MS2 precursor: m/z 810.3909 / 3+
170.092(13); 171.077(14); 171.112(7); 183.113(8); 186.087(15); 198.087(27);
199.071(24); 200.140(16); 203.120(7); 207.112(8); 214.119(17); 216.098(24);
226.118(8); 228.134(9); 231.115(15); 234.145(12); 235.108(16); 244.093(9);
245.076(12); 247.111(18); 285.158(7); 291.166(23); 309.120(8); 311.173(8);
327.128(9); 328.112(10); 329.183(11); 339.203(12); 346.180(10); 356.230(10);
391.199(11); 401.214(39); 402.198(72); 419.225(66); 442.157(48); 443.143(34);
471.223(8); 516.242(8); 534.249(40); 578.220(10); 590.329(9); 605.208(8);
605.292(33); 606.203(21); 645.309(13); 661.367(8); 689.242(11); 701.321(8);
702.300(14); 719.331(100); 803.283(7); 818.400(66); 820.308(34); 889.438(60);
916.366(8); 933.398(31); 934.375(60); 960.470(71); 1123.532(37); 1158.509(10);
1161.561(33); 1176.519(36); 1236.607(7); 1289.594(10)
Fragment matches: 234.145 = y2+ +SK, 291.166 = y3+ +G, 419.225 = y4+ +Q, 534.249 = y5+ +D, 605.292 = y6+ +A, 719.331 = y7+ +N, 818.400 = y8+ +V, 889.438 = y9+ +A, 960.470 = y10+ +A, 1123.532 = y11+ +Y, 216.098 = b2+ +QS, 401.214 = y4-H2O+, 402.198 = y4-NH3+, 516.242 = y5-H2O+, 701.321 = y7-H2O+, 702.300 = y7-NH3+, 198.087 = b2-H2O+, 199.071 = b2-NH3+, 327.128 = b3-H2O+, 328.112 = b3-NH3+, 442.157 = b4-H2O+, 443.143 = b4-NH3+, 606.203 = b5-NH3+, 820.308 = b7-H2O+, 933.398 = b8-H2O+, 934.375 = b8-NH3+, 1176.519 = b10-NH3+, 1289.594 = b11-NH3+, 645.309 = b11-NH3++, 171.112 = AV internal, 186.087 = NA internal, 200.140 = NL-CO internal, 207.112 = YA-CO internal, 214.119 = VN internal, 228.134 = NL internal, 235.108 = YA internal, 244.093 = DQ internal, 245.076 = ED internal, 285.158 = AVN internal, 311.173 = TNL-H2O internal, 329.183 = TNL internal, 356.230 = NLK internal, 391.199 = NLY internal
Possible identities:
#1 QSEDYTNLKNLYAAVNADQGSK: very high, 99%
Modifications: none | Chemical formula: C103H161N29O39 | Calculated mass: 2428.1506 Da | Mass error: +0.1 ppm | Explained intensity: 84% | Bond coverage: 11 of 21 | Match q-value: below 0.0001 | Source protein: UPF0342 protein BG04_2859 (BG04_2859, A0A0B6ASA0) | Position in protein: 18-39 | Order not shown by the fragments: Q1-S2, E3-L11, S21-K22

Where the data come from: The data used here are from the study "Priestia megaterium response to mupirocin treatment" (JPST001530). This one is from Priestia megaterium NBRC 15308 = ATCC 14581. The sample: strain: NBRC 15308 (ATCC 14581). The protein sample was treated with trypsin for digestion. Which instrument? Q Exactive.